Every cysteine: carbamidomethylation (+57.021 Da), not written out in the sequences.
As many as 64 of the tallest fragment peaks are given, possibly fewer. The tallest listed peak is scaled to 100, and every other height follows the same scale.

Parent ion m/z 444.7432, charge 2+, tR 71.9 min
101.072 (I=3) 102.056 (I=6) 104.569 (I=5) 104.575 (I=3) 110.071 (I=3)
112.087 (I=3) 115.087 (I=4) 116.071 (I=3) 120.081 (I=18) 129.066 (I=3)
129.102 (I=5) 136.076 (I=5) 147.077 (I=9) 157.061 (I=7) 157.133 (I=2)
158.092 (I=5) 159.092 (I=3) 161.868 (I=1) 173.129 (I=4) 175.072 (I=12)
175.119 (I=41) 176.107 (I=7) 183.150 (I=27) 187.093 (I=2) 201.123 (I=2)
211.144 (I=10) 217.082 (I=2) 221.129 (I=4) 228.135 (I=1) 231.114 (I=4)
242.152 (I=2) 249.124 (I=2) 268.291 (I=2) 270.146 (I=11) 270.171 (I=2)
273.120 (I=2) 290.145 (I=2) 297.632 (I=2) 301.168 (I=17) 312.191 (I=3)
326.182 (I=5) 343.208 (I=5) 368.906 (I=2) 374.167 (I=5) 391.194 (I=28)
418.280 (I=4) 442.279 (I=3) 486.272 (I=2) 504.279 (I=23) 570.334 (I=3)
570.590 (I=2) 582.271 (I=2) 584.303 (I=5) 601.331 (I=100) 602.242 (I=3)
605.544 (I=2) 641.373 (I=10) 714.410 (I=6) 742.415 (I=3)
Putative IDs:
#1 SSLPITDR, probability 0.99
PTMs: none
Formula: C37H65N11O14
Error: +0.7 ppm
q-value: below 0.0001
From protein: Oxidoreductase, NAD-binding domain protein (L490_5013, A0ABR4RGN3)
Location: 2-9
Organism: Bordetella bronchiseptica
Neutral mass: 887.472 Da
Order taken from the database: none
Explained peaks:
101.072 (I=3)(?) 102.056 (I=6)(?) 104.569 (I=5)(?) 104.575 (I=3)(?) 110.071 (I=3)(?)
112.087 (I=3)(imm(R-NH3)) 115.087 (I=4)(?) 116.071 (I=3)(?) 120.081 (I=18)(?) 129.066 (I=3)(?)
129.102 (I=5)(?) 136.076 (I=5)(?) 147.077 (I=9)(a2) 157.061 (I=7)(b2-H2O) 157.133 (I=2)(?)
158.092 (I=5)(y1-NH3) 159.092 (I=3)(?) 161.868 (I=1)(?) 173.129 (I=4)(int. SL-CO) 175.072 (I=12)(b2)
175.119 (I=41)(y1) 176.107 (I=7)(?) 183.150 (I=27)(int. LP-CO) 187.093 (I=2)(?) 201.123 (I=2)(int. SL)
211.144 (I=10)(int. LP) 217.082 (I=2)(int. TD) 221.129 (I=4)(?) 228.135 (I=1)(?) 231.114 (I=4)(?)
242.152 (I=2)(?) 249.124 (I=2)(?) 268.291 (I=2)(?) 270.146 (I=11)(b3-H2O) 270.171 (I=2)(?)
273.120 (I=2)(y2-NH3) 290.145 (I=2)(y2) 297.632 (I=2)(?) 301.168 (I=17)(y5^2+) 312.191 (I=3)(int. PIT)
326.182 (I=5)(?) 343.208 (I=5)(?) 368.906 (I=2)(?) 374.167 (I=5)(y3-NH3) 391.194 (I=28)(y3)
418.280 (I=4)(?) 442.279 (I=3)(?) 486.272 (I=2)(y4-H2O) 504.279 (I=23)(y4) 570.334 (I=3)(?)
570.590 (I=2)(?) 582.271 (I=2)(?) 584.303 (I=5)(y5-NH3) 601.331 (I=100)(y5) 602.242 (I=3)(?)
605.544 (I=2)(?) 641.373 (I=10)(?) 714.410 (I=6)(y6) 742.415 (I=3)(?)

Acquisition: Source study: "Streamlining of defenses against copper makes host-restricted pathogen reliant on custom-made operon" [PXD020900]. The sample material stems from Bordetella bronchiseptica. Conditions of this sample: material: cells; medium: Stainer-Scholte medium. Enzyme: trypsin. For these measurements the instrument was Q Exactive.